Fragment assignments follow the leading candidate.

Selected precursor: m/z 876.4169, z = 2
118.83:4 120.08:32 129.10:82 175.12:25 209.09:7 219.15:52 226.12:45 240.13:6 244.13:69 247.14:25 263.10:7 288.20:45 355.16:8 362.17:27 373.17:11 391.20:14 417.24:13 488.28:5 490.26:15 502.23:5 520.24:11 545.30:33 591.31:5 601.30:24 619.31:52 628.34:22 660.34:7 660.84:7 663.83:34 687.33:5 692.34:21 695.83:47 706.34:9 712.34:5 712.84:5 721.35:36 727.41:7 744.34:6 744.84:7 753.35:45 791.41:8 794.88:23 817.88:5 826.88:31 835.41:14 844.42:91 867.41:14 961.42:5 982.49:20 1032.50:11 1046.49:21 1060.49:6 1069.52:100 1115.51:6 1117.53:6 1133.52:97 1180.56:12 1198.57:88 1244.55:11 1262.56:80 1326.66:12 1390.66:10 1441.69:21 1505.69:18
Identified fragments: 175.12 -> y1 +R, 288.20 -> y2 +L, 417.24 -> y3 +E, 488.28 -> y4 +A, 545.30 -> y5 +G, 692.34 -> y6 +M(ox), 791.41 -> y7 +V, 1046.49 -> y10 +N(-nh3)GT, 1133.52 -> y11 +S, 1262.56 -> y12 +E, 1390.66 -> y13 +K, 695.83 -> y13²⁺, 1505.69 -> y14 +D, 753.35 -> y14²⁺, 826.88 -> y15²⁺ +F, 247.14 -> b2 +VF, 362.17 -> b3 +D, 490.26 -> b4 +K, 619.31 -> b5 +E, 706.34 -> b6 +S, 961.42 -> b9 +N(-nh3)GT, 1060.49 -> b10 +V, 628.34 -> y6-CH4SO, 727.41 -> y7-CH4SO, 982.49 -> y10-CH4SO, 1069.52 -> y11-CH4SO, 1115.51 -> y11-H2O, 1198.57 -> y12-CH4SO, 1244.55 -> y12-H2O, 1326.66 -> y13-CH4SO, 663.83 -> y13-CH4SO²⁺, 687.33 -> y13-NH3²⁺, 1441.69 -> y14-CH4SO, 721.35 -> y14-CH4SO²⁺, 744.34 -> y14-H2O²⁺, 744.84 -> y14-NH3²⁺, 794.88 -> y15-CH4SO²⁺, 817.88 -> y15-H2O²⁺, 601.30 -> b5-H2O, 219.15 -> a2, 591.31 -> a5, 1032.50 -> a10, 844.42 -> parent-CH4SO²⁺, 867.41 -> parent-H2O²⁺, 244.13 -> int DK, 263.10 -> int FD, 355.16 -> int N(-nh3)GTV, 391.20 -> int FDK, 520.24 -> int FDKE, 120.08 -> Imm-F
Best hit: VFDKESN(-nh3)GTVM(ox)GAELR
Conf.: 0.70

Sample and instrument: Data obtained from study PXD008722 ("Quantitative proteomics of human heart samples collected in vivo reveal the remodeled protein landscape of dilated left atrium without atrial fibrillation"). The specimen is from Homo sapiens. The enzyme used for digestion was trypsin. Instrument: Q Exactive; fragmentation: HCD.